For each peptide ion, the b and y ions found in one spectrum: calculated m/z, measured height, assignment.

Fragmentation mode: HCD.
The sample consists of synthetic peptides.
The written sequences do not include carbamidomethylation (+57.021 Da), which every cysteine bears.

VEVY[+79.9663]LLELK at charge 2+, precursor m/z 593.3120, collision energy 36
  147.113  35 [y1]
  229.118  100 [b2]
  260.197  54 [y2]
  328.187  6 [b3]
  389.239  35 [y3]
  479.256  14 [y7++]
  502.324  41 [y4]
  571.216  8 [b4]
  615.408  33 [y5]
  684.300  3 [b5]
  858.437  61 [y6]
  957.506  62 [y7]
  1086.548  4 [y8]

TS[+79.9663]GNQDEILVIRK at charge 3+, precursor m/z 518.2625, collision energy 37
  147.113  4 [y1]
  258.187  5 [y4++]
  269.053  2 [b2]
  303.214  8 [y2]
  314.729  10 [y5++]
  371.271  2 [y6++]
  416.298  39 [y3]
  440.118  2 [b4]
  493.306  2 [y8++]
  515.366  84 [y4]
  557.335  1 [y9++]
  614.356  1 [y10++]
  628.450  100 [y5]
  642.867  1 [y11++]
  683.203  3 [b6]
  741.535  23 [y6]
  812.246  2 [b7]
  870.577  9 [y7]
  985.604  8 [y8]
  1113.663  2 [y9]

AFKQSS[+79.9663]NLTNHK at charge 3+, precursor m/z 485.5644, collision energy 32
  147.113  37 [y1]
  219.113  22 [b2]
  250.135  7 [y4++]
  284.172  24 [y2]
  306.677  4 [y5++]
  347.208  5 [b3]
  398.215  50 [y3]
  475.266  27 [b4]
  499.262  100 [y4]
  562.298  7 [b5]
  612.346  23 [y5]
  618.790  13 [y10++]
  726.389  13 [y6]

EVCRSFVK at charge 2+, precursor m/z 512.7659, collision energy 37
  147.113  91 [y1]
  229.118  3 [b2]
  246.181  24 [y2]
  393.250  2 [y3]
  448.245  13 [y7++]
  480.282  3 [y4]
  545.250  11 [b4]
  632.282  28 [b5]
  779.350  100 [b6]
  796.413  55 [y6]
  878.419  47 [b7]
  895.482  11 [y7]

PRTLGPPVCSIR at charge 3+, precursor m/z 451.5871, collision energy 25
  175.119  4 [y1]
  254.161  1 [b2]
  263.161  5 [b5++]
  268.136  6 [y4++]
  288.203  2 [y2]
  311.687  51 [b6++]
  360.214  52 [b7++]
  366.197  10 [y6++]
  375.235  12 [y3]
  409.748  6 [b8++]
  414.723  21 [y7++]
  443.234  2 [y8++]
  468.293  4 [b4]
  489.763  1 [b9++]
  525.314  100 [b5]
  535.266  73 [y4]
  622.367  8 [b6]
  628.351  1 [y11++]
  634.334  24 [y5]
  731.387  82 [y6]
  818.488  6 [b8]

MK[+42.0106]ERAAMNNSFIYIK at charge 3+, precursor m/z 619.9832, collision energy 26
  147.113  37 [y1]
  260.197  23 [y2]
  302.153  24 [b2]
  365.189  48 [b6++]
  423.260  26 [y3]
  430.710  19 [b7++]
  487.731  35 [b8++]
  536.344  26 [y4]
  544.752  32 [b9++]
  683.413  45 [y5]
  714.377  7 [y12++]
  729.371  60 [b6]
  770.445  58 [y6]
  778.898  100 [y13++]
  860.412  54 [b7]
  863.951  91 [y14++]
  884.488  28 [y7]
  974.455  22 [b8]
  998.531  37 [y8]

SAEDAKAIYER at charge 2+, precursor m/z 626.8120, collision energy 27
  159.076  30 [b2]
  175.119  20 [y1]
  288.119  12 [b3]
  304.162  6 [y2]
  390.224  5 [y6++]
  403.146  27 [b4]
  425.743  18 [y7++]
  467.225  30 [y3]
  474.183  25 [b5]
  483.256  37 [y8++]
  547.777  64 [y9++]
  580.309  31 [y4]
  583.296  24 [y10++]
  602.278  7 [b6]
  651.346  100 [y5]
  673.315  17 [b7]
  779.441  52 [y6]
  786.399  12 [b8]
  850.478  40 [y7]
  949.463  3 [b9]
  965.505  32 [y8]
  1078.505  7 [b10]
  1094.548  17 [y9]

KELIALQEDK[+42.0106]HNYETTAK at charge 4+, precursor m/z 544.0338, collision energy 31
  147.113  13 [y1]
  218.150  11 [y2]
  258.145  9 [b2]
  319.198  8 [y3]
  334.721  2 [b6++]
  371.229  12 [b3]
  420.245  14 [y4]
  482.230  6 [y8++]
  484.313  25 [b4]
  502.567  2 [y12+++]
  549.288  8 [y5]
  555.350  100 [b5]
  567.283  19 [y9++]
  624.796  24 [y10++]
  668.434  23 [b6]
  689.318  39 [y11++]
  712.351  6 [y6]
  753.347  28 [y12++]
  796.493  3 [b7]
  809.889  12 [y13++]
  826.394  15 [y7]
  963.453  9 [y8]

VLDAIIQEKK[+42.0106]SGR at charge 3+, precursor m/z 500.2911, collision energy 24
  213.160  10 [b2]
  319.172  1 [y3]
  328.187  3 [b3]
  399.224  2 [b4]
  437.741  2 [y7++]
  494.283  11 [y8++]
  550.825  9 [y9++]
  586.343  13 [y10++]
  643.857  100 [y11++]
  700.399  22 [y12++]
  746.416  2 [y6]
  874.474  3 [y7]
  987.558  2 [y8]

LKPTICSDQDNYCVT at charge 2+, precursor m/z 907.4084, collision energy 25
  120.066  3 [y1]
  219.134  33 [y2]
  242.186  100 [b2]
  379.165  66 [y3]
  440.287  12 [b4]
  553.371  20 [b5]
  636.798  19 [b11++]
  656.271  4 [y5]
  713.401  21 [b6]
  718.330  43 [b12++]
  798.345  73 [b13++]
  800.433  5 [b7]
  847.879  54 [b14++]
  899.356  11 [y7]
  915.460  18 [b8]
  1043.519  12 [b9]
  1158.546  23 [b10]
  1261.446  17 [y10]
  1272.589  37 [b11]
  1435.652  81 [b12]
  1572.630  39 [y13]
  1595.683  26 [b13]

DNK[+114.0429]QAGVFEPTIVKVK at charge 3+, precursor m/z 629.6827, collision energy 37
  147.113  21 [y1]
  230.077  9 [b2]
  246.181  14 [y2]
  374.276  36 [y3]
  392.768  36 [y7++]
  472.215  20 [b3]
  473.345  39 [y4]
  586.429  22 [y5]
  600.274  11 [b4]
  671.311  7 [b5]
  687.476  29 [y6]
  728.332  12 [b6]
  784.529  100 [y7]
  827.401  21 [b7]
  913.572  13 [y8]
  1060.640  15 [y9]

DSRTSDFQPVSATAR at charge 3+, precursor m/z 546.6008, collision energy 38
  175.119  19 [y1]
  203.066  2 [b2]
  246.156  3 [y2]
  331.641  4 [b6++]
  347.204  5 [y3]
  351.201  7 [y7++]
  359.167  5 [b3]
  405.175  3 [b7++]
  418.241  9 [y4]
  460.215  4 [b4]
  505.273  65 [y5]
  547.247  19 [b5]
  604.341  20 [y6]
  662.274  100 [b6]
  701.394  87 [y7]
  809.342  20 [b7]
  937.401  16 [b8]

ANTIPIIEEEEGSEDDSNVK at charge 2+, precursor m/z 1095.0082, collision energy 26
  147.113  1 [y1]
  186.087  7 [b2]
  246.181  2 [y2]
  287.135  60 [b3]
  400.219  31 [b4]
  447.256  3 [y4]
  497.272  2 [b5]
  562.283  3 [y5]
  610.356  6 [b6]
  723.440  3 [b7]
  806.353  5 [y7]
  893.385  3 [y8]
  895.402  100 [y16++]
  950.406  14 [y9]
  951.944  9 [y17++]
  1079.449  9 [y10]
  1208.491  6 [y11]
  1337.534  8 [y12]
  1466.577  12 [y13]
  1579.661  7 [y14]
  1789.797  25 [y16]

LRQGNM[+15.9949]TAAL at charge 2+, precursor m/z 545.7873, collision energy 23
  132.102  13 [y1]
  203.139  49 [y2]
  270.192  8 [b2]
  274.176  5 [y3]
  358.679  2 [b6++]
  375.224  4 [y4]
  398.251  2 [b3]
  409.203  17 [b7++]
  444.721  81 [b8++]
  455.272  2 [b4]
  480.240  100 [b9++]
  489.245  2 [y9++]
  522.259  1 [y5]
  569.315  4 [b5]
  716.351  9 [b6]
  817.398  12 [b7]
  821.382  5 [y8]
  888.436  52 [b8]
  959.473  21 [b9]
  977.483  1 [y9]